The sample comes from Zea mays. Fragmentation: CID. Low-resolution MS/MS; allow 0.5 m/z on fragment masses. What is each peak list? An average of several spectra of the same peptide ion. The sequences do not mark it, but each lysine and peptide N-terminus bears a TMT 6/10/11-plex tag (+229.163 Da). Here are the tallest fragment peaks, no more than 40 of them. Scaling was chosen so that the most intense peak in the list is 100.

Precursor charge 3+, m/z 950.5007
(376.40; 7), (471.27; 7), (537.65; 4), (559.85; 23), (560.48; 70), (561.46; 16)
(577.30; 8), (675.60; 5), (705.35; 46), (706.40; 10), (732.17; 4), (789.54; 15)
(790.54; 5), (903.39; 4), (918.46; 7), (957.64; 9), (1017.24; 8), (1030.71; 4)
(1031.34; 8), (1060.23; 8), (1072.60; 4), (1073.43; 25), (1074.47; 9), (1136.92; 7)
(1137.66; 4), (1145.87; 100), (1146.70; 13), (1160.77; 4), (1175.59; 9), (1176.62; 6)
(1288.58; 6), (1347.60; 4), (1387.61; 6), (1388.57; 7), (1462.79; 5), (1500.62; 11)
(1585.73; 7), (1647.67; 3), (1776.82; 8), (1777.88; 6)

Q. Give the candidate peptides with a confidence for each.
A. SFLQPGSNDLVLFEHFGGDPSK 99%

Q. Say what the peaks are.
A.
mz,ion
376.40,y1
560.48,y3
789.54,y6
1073.43,y8
1462.79,y11
577.30,b3
705.35,b4
1175.59,b9
1288.58,b10
1387.61,b11
1500.62,b12
1647.67,b13
1776.82,b14
957.64,b15++
1031.34,b16++
1145.87,b19++
561.46,y3 isotope
706.40,b4 isotope
790.54,y6 isotope
1074.47,y8 isotope
1176.62,b9 isotope
1388.57,b11 isotope
1777.88,b14 isotope

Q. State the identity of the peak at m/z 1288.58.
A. Ion b10 is the peak at m/z 1288.58: the first 10 residues (SFLQPGSNDL), charge 1+.

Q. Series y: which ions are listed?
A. y1, y3, y6, y8 and y11.

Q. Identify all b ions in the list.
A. b3, b4, b9, b10, b11, b12, b13, b14, b15, b16 and b19.